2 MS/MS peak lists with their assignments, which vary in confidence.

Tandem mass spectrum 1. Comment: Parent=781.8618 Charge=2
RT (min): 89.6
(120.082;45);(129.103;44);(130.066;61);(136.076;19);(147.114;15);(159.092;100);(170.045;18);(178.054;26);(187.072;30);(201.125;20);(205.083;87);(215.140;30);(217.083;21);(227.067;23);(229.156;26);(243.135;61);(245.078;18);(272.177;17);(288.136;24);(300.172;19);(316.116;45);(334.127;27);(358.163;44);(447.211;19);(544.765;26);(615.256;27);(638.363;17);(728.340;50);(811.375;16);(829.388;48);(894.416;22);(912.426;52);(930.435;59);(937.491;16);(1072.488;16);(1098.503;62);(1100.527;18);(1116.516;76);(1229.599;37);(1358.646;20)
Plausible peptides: {"DTFNHLTTWLEDA": "99%"}
Modifications: none
Residues the ladder does not order: D1-T2, F3-H5, D12-A13
Labelled peaks:
120.08: F immonium
159.09: W immonium
187.07: y2-H2O
205.08: y2
215.14: int. LT
217.08: b2
227.07: int. ED-H2O
243.14: int. LE
245.08: int. ED
272.18: int. WL-CO
288.14: int. TW
300.17: int. WL
316.12: y3-H2O
334.13: y3
358.16: int. LED
447.21: y4
615.26: b5
728.34: b6
811.38: b7-H2O
829.39: b7
912.43: b8-H2O
930.44: b8
1098.50: b9-H2O
1116.52: b9
1229.60: b10
1358.65: b11

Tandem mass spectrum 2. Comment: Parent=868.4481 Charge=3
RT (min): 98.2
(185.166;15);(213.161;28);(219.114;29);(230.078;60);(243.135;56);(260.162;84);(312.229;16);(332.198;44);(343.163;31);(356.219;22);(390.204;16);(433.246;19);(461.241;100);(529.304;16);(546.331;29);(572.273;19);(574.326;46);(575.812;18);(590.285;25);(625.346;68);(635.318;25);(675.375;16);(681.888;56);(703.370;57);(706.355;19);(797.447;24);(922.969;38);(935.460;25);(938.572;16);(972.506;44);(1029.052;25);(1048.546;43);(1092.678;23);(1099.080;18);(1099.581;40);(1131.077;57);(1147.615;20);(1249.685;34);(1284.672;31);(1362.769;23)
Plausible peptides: {"DLLELQSLSAAVESTGQ(deam)AKAEAQSR": "20%", "DLLELQ(deam)SLSAAVESTGQAKAEAQSR": "20%", "DLLELQSLSAAVESTGQAKAEAQSR at M+1": "10%"}
Deamidation and a 13C precursor both add about 1 Da.
Labelled peaks, assuming the first:
390.20: y3
461.24: y4
572.27: y5-H2O
590.29: y5

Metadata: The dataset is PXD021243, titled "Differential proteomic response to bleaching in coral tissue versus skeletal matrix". Sample details: organism: Montipora capitata; material: skeletal matrix; treatment: non-bleached. The protein sample was treated with trypsin for digestion. MS/MS on Q Exactive, fragmentation by HCD.